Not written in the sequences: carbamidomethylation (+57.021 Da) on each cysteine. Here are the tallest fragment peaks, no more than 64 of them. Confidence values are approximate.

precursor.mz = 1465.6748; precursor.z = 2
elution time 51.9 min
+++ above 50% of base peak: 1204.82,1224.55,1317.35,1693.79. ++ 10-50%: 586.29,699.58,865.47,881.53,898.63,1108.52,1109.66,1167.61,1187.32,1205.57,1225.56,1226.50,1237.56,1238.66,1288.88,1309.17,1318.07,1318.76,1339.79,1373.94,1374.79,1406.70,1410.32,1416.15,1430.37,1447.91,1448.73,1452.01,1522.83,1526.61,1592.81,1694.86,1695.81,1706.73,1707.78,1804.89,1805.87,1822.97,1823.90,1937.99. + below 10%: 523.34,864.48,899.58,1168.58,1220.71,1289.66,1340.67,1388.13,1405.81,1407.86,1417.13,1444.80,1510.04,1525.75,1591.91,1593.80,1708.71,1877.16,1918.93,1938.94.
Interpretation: ALLGPAPEDEDEPAADDGPGDQALGAGEPR (confidence 99%)
Modifications: none
Matched intensity: 70%
From protein: KIF-binding protein (Kifbp, Q6ZPU9)
Residues: 48-77
Organism: Mus musculus
Neutral mass: 2929.335 Da
Assigned peaks: 523.34 b_6 | 586.29 y_6 | 699.58 y_7 | 864.48 b_9 | 881.53 y_9-NH3 | 898.63 y_9 | 899.58 y_9 isotope | 1108.52 b_11 | 1167.61 y_12 | 1168.58 y_12 isotope | 1204.82 y_24²⁺ | 1220.71 b_12-NH3 | 1224.55 y_13 | 1225.56 y_13 isotope | 1237.56 b_12 | 1238.66 b_12 isotope | 1288.88 y_26²⁺ | 1317.35 y_27²⁺ | 1339.79 y_14 | 1340.67 y_14 isotope | 1373.94 y_28²⁺ | 1405.81 b_14 | 1430.37 y_29²⁺ | 1525.75 y_16 | 1591.91 b_16 | 1693.79 y_18 | 1694.86 y_18 isotope | 1706.73 b_17 | 1707.78 b_17 isotope | 1804.89 y_19-H2O | 1805.87 y_19-H2O isotope | 1822.97 y_19 | 1823.90 y_19 isotope | 1937.99 y_20 | 1938.94 y_20 isotope

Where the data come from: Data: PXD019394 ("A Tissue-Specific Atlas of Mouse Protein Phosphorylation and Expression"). The sample derives from Mus musculus. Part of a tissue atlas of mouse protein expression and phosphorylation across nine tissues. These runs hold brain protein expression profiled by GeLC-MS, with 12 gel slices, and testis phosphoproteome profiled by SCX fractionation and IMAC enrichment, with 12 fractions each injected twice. Recorded for this sample: run type: fraction series; material: brain; extract: whole proteome, in-gel tryptic digest; fraction: 6. Enzyme: trypsin. Mass spectrometer: LTQ Orbitrap. Fragmentation method: CID. The fragment scans are low resolution (about ±0.5 m/z).